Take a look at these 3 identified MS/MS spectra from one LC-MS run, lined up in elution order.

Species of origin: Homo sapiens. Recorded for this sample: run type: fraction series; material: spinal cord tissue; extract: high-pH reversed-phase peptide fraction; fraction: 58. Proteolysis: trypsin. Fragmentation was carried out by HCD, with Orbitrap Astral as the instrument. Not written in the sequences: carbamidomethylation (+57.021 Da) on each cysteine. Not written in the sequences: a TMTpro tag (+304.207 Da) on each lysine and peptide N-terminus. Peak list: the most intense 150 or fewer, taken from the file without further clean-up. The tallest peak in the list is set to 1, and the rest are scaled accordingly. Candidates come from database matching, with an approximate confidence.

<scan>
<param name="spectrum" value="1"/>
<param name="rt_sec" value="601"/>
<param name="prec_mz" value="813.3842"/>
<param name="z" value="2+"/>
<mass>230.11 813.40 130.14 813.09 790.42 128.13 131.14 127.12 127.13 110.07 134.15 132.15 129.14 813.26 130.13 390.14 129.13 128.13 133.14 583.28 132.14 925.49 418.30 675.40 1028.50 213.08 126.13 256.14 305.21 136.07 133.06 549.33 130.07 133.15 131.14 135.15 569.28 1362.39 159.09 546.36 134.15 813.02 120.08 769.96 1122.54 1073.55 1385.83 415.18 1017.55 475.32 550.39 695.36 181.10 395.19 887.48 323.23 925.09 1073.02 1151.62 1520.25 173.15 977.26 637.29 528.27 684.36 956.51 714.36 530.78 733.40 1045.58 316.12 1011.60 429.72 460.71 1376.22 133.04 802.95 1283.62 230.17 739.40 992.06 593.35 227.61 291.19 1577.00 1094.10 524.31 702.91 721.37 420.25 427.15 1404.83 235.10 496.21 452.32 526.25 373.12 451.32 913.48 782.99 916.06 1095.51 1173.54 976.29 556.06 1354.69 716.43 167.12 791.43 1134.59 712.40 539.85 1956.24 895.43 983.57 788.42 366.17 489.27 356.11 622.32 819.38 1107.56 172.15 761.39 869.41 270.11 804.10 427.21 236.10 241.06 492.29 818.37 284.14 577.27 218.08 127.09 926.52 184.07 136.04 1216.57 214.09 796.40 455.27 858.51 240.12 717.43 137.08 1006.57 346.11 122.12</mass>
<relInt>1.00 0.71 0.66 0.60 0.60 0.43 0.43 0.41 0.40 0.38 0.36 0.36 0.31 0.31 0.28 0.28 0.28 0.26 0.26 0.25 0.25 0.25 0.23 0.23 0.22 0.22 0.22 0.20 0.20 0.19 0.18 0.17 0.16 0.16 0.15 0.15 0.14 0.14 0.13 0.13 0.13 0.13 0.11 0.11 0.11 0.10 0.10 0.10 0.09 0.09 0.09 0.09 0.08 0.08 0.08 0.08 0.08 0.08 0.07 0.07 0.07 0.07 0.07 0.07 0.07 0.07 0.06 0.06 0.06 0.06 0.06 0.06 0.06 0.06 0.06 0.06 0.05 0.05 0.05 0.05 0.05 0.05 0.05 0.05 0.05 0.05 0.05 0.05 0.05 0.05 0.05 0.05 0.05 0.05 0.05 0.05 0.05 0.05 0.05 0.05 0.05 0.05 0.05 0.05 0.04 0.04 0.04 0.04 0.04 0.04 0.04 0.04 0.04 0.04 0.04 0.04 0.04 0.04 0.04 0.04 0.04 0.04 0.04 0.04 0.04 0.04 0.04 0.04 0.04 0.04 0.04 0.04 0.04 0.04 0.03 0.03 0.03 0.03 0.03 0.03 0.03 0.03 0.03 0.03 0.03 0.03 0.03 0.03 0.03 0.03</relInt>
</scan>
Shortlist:
* LGAEDPWYCPN (very high, 99%)
PTMs: only the fixed ones
Chemical formula: C67[13C]7H105N15[15N]2O22S
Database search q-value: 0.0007
Organism: Homo sapiens
Assignments: y2 230.11, tag reporter 130.14, b5 790.42, tag reporter 128.13, tag reporter 131.14, tag reporter 127.12, tag reporter 127.13, tag reporter 134.15, tag reporter 132.15, tag reporter 129.14, tag reporter 130.13, y3 390.14, tag reporter 129.13, tag reporter 128.13, tag reporter 133.14, tag reporter 132.14, b1 418.30, b4 675.40, y2-NH3 213.08, tag reporter 126.13, tag ion 305.21, Imm-Y 136.07, tag reporter 133.15, tag reporter 131.14, tag reporter 135.15, Imm-W 159.09, b3 546.36, tag reporter 134.15, b7 1073.55, b2 475.32, b6 887.48, Imm-C(cam) 133.04, y3-NH3 373.12, b5 isotope 791.43, y2-NH3 isotope 214.09, Imm-Y isotope 137.08

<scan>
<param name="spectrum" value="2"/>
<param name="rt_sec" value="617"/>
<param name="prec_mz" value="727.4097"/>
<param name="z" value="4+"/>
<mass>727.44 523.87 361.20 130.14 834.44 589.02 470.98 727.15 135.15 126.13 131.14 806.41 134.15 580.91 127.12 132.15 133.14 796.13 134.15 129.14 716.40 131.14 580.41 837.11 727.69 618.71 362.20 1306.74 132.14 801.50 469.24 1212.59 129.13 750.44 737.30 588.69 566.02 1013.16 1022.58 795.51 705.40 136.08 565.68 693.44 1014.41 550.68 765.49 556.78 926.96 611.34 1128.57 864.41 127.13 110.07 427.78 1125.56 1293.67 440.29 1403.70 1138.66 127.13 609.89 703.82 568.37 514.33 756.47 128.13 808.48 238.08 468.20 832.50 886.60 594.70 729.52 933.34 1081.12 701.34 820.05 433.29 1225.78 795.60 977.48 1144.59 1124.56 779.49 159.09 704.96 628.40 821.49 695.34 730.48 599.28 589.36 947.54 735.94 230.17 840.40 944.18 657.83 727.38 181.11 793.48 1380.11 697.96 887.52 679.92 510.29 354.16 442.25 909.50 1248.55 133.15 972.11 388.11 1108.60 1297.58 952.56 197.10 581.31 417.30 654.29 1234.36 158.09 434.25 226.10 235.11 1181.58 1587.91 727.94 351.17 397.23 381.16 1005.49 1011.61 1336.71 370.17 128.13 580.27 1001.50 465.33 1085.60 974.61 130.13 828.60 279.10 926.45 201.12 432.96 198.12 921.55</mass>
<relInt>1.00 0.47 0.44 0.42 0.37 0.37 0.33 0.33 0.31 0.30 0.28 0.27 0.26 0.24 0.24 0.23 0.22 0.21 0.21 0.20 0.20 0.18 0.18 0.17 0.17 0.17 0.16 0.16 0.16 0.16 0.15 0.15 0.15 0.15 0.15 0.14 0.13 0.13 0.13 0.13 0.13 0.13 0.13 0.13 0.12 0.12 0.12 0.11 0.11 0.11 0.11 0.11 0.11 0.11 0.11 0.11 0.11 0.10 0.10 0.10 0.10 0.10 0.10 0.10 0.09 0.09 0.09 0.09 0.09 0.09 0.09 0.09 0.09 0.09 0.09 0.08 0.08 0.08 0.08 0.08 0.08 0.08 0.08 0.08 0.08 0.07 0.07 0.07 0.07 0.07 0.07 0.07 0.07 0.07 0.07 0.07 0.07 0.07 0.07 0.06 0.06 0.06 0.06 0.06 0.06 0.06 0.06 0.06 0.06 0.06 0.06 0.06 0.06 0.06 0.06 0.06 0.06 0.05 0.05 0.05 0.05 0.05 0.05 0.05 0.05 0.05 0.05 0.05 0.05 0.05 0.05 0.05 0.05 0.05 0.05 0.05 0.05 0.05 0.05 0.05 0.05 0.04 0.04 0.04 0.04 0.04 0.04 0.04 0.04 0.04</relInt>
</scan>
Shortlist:
* KVPLLHNFHSFLYQPDWR via the M+1 peak (very high, 99%)
PTMs: only the fixed ones
Chemical formula: C127[13C]14H207N31[15N]4O31
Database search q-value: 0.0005
Organism: Homo sapiens
Assignments: b4^2 523.87, y2 361.20, tag reporter 130.14, b7^3 470.98, tag reporter 135.15, tag reporter 126.13, tag reporter 131.14, tag reporter 134.15, tag reporter 127.12, tag reporter 132.15, tag reporter 133.14, tag reporter 134.15, tag reporter 129.14, tag reporter 131.14, b5^2 580.41, y2 isotope 362.20, tag reporter 132.14, tag reporter 129.13, Imm-Y 136.08, b9^3 565.68, y6 864.41, tag reporter 127.13, Imm-H 110.07, y8 isotope 1125.56, tag reporter 127.13, tag reporter 128.13, b10^3 594.70, y5 701.34, y7 977.48, y8 1124.56, b8^2 779.49, Imm-W 159.09, tag reporter 133.15, y1-NH3 158.09, y5^2 351.17, tag reporter 128.13, tag reporter 130.13, b6^3 432.96

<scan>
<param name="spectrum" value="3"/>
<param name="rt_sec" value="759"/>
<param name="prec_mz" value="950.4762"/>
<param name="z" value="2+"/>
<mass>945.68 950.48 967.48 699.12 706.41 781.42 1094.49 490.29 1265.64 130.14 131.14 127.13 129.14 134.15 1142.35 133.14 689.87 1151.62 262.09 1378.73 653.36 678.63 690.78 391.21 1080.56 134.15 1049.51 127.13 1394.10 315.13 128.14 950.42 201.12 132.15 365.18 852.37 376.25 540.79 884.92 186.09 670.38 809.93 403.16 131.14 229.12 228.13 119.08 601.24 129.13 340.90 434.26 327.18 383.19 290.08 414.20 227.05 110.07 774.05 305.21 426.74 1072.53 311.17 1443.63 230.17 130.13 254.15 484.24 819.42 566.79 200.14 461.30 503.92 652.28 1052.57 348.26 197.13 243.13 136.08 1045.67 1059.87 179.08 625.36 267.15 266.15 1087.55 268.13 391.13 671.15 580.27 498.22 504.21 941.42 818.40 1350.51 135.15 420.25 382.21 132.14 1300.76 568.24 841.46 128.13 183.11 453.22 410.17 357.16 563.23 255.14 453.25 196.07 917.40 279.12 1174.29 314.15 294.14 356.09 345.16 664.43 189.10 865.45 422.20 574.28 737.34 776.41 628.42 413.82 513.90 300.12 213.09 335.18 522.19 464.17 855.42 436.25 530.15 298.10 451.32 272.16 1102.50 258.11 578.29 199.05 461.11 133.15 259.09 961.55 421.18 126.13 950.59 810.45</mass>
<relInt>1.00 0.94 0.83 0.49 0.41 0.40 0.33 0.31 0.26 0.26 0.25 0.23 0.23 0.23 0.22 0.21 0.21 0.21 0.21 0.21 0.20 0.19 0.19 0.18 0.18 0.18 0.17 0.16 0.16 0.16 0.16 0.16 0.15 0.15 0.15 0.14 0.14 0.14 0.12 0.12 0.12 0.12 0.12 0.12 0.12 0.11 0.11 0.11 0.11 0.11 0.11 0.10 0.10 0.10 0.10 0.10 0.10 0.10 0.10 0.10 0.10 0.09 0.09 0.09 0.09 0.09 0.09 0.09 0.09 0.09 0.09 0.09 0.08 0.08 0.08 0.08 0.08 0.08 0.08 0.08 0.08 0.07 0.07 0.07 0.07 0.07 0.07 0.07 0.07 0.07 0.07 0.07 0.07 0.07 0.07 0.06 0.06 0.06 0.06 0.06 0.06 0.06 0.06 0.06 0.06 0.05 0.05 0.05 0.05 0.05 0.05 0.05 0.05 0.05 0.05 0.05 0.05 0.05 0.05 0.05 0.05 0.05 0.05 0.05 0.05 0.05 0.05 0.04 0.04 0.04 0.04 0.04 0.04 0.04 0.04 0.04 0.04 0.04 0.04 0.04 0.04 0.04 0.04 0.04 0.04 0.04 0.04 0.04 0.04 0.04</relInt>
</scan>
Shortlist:
* ANYQADLANITCEI (very high, 99%)
PTMs: only the fixed ones
Chemical formula: C75[13C]7H131N19[15N]2O28S
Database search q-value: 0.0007
Organism: Homo sapiens
Assignments: p^2 950.48, b6 967.48, b4 781.42, b2 490.29, b9 1265.64, tag reporter 130.14, tag reporter 131.14, tag reporter 127.13, tag reporter 129.14, tag reporter 134.15, tag reporter 133.14, b8 1151.62, b10 1378.73, b3 653.36, b7 1080.56, tag reporter 134.15, tag reporter 127.13, int. QAD 315.13, tag reporter 128.14, tag reporter 132.15, b1 376.25, y3-H2O 403.16, tag reporter 131.14, tag reporter 129.13, tag ion 305.21, tag reporter 130.13, a7 1052.57, a1 348.26, y2-H2O 243.13, Imm-Y 136.08, a3 625.36, int. TCE 391.13, y4-H2O 504.21, tag reporter 135.15, tag reporter 132.14, tag reporter 128.13, y10-NH3 1102.50, tag reporter 133.15, y3 421.18, tag reporter 126.13